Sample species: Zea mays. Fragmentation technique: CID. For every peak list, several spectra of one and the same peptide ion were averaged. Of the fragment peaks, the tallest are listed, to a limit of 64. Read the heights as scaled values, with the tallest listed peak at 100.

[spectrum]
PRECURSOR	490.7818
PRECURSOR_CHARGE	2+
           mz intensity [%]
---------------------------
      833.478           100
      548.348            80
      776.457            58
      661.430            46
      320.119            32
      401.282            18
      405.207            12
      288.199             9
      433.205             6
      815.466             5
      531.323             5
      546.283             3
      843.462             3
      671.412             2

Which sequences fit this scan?
FGDIFLLR 99%

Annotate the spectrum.
288.20 is y2, 320.12 is b3, 401.28 is y3, 405.21 is a4, 433.21 is b4, 531.32 is y4-NH3, 548.35 is y4, 661.43 is y5, 776.46 is y6, 815.47 is y7-H2O, 833.48 is y7

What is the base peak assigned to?
You are looking at y7 at m/z 833.478, which corresponds to the last 7 residues (GDIFLLR), charge 1+.